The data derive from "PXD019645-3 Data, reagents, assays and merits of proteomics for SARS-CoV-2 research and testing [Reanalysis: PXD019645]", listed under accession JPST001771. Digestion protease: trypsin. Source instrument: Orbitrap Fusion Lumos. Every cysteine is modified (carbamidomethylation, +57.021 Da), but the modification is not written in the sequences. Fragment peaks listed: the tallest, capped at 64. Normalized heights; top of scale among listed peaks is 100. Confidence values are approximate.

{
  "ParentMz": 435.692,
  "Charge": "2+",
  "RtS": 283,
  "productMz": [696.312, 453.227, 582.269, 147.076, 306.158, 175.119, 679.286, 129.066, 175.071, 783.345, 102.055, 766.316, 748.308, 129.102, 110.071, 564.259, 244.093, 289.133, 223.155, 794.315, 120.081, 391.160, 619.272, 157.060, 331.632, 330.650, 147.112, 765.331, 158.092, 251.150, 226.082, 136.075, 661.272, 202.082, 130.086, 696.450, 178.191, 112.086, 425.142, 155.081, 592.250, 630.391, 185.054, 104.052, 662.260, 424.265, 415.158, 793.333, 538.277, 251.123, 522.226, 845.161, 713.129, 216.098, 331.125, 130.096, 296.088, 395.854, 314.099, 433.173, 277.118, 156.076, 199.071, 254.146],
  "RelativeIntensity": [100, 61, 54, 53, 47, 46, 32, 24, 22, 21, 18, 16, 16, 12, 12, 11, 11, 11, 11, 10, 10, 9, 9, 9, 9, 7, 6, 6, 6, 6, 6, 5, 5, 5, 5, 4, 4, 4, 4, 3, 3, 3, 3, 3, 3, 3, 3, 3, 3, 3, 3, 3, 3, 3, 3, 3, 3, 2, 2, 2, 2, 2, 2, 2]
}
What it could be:
1) SSNEFMR (0.99)
Modifications: none | Formula: C35H55N11O13S | Calculated monoisotopic mass: 869.3702 Da | Bond coverage: 6 of 6 | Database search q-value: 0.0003 | Precursor neutral mass: 869.369 Da
Peaks accounted for: [(102.055, "Imm-E"), (104.052, "Imm-M"), (112.086, "Imm-R-17"), (120.081, "Imm-F"), (147.076, "a2"), (157.060, "b2-18"), (158.092, "y1-17"), (175.071, "b2"), (175.119, "y1"), (202.082, "int. SN"), (216.098, "int. NE-28"), (226.082, "int. NE-18"), (244.093, "int. NE"), (277.118, "int. EF"), (289.133, "y2-17"), (306.158, "y2"), (331.125, "int. SNE"), (391.160, "int. NEF"), (453.227, "y3"), (564.259, "y4-18"), (582.269, "y4"), (679.286, "y5-17"), (696.312, "y5"), (765.331, "y6-18"), (766.316, "y6-17"), (783.345, "y6")]